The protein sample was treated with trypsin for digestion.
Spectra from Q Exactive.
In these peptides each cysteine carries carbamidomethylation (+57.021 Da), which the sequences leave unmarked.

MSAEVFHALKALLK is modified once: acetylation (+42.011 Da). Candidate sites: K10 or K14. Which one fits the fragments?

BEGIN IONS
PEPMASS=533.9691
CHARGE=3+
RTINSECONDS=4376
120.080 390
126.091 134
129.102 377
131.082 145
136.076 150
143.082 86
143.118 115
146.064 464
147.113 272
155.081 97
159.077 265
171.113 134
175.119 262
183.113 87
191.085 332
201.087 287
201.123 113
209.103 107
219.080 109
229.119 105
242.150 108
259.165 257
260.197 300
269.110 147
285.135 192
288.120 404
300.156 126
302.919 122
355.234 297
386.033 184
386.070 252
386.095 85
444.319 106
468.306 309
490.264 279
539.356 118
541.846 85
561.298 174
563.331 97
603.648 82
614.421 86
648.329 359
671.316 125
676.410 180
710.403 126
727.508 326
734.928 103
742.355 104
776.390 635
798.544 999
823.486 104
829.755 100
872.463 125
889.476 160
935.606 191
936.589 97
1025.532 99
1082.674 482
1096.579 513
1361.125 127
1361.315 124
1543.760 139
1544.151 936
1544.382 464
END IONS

The ions y1 at 147.113, y2 at 260.197 and y4 at 444.319 fit K10 and not K14. The modification is on K10: MSAEVFHALK(+42.01)ALLK.

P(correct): 0.90
Peak annotations: 798.544 y7, 1082.674 y9, 288.120 int SAE, 120.080 imm F, 129.102 y1-H2O, 191.085 a2, 727.508 y6, 468.306 y8^2+, 260.197 y2, 355.234 int ALK(+42.01), 147.113 y1, 935.606 y8, 126.091 imm K(ac)-NH3, 300.156 int AEV, 143.118 imm K(ac), 219.080 b2, 444.319 y4, 734.928 y13^2+, 614.421 y5, 541.846 y9^2+